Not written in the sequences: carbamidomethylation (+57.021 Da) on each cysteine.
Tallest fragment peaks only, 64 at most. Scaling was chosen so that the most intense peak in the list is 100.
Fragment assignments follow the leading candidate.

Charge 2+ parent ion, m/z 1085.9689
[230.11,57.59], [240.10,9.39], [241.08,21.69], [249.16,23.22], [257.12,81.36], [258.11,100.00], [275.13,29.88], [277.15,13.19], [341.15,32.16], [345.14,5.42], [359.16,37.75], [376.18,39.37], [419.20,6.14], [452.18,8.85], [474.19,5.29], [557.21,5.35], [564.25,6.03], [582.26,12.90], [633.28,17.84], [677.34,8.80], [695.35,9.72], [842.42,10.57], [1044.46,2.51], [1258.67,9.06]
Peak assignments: {"275.13": "y2", "376.18": "y3", "633.28": "y5", "277.15": "b2", "582.26": "b5", "695.35": "b6", "842.42": "b7", "1044.46": "b9", "257.12": "y2-18", "258.11": "y2-17", "359.16": "y3-17", "564.25": "b5-18", "677.34": "b6-18", "249.16": "a2", "230.11": "int(TQ)", "345.14": "int(SEQ)", "419.20": "int(LSSM)"}
Top candidate: YLSSMLFSDMFSEQETQQ
Reliability: good
Close rivals: n/a
Calculated monoisotopic mass: 2169.9235 Da
Mass error: -0.1 ppm
Explained intensity: 83%
Cleavages seen: 8 of 17
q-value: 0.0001
Protein: Cysteine synthase (cysK, Q88E95)
Protein positions: 307-324
Organism: Pseudomonas putida
Stretches of unproven order: Y1-L2, S3-M5, S8-D9, M10-E13, Q14-E15

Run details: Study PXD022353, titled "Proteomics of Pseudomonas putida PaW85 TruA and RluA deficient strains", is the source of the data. Source species: Pseudomonas putida KT2440. The digesting enzyme was trypsin. Note that the instrument was LTQ Orbitrap XL.